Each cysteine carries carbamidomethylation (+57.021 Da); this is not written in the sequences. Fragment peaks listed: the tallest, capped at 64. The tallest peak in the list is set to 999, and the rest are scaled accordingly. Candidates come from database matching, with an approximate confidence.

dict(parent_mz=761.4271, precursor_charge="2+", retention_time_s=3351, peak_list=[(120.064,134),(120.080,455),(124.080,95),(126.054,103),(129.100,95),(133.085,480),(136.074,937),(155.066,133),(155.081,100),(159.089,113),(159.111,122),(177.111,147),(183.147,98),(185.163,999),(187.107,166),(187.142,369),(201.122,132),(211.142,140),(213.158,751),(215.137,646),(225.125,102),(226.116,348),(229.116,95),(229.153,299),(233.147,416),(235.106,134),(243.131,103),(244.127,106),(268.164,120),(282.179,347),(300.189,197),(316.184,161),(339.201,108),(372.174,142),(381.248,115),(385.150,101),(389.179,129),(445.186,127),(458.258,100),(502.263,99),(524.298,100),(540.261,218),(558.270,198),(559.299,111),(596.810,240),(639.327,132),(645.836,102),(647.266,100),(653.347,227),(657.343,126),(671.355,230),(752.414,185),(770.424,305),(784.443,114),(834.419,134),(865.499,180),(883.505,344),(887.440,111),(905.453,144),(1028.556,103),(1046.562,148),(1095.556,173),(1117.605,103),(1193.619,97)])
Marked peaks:
120.064,y1 +T
233.147,y2 +L
639.327,y6
752.414,y7 +L
865.499,y8 +L
213.158,b2 +VL
300.189,b3 +S
657.343,b6 +VEE
770.424,b7 +L
883.505,b8 +L
1046.562,b9 +Y
1117.605,b10 +A
215.137,y2-H2O
316.184,y3-H2O
458.258,y5-H2O
282.179,b3-H2O
381.248,b4-H2O
1028.556,b9-H2O
185.163,a2
159.111,internal SV-CO
187.107,internal SV
201.122,internal LS
226.116,internal AAT-H2O
229.116,internal VE
235.106,internal YA
243.131,internal EL
244.127,internal AAT
372.174,internal EEL
445.186,internal SVEE
136.074,immonium Y
Peptide: VLSVEELLYAATLT 0.99
Mods: none | Elemental formula: C70H116N14O23 | Bonds covered: 9 of 13 | Order taken from the database: V1-L2, V4-E6, A11-T12

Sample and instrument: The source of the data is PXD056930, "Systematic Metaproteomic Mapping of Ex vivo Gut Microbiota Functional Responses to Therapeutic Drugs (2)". The sample: organism: human gut metagenome; material: feces (ex vivo cultured gut microbiota). The protein sample was treated with trypsin for digestion. How were the spectra acquired? On Orbitrap Exploris 480, using HCD.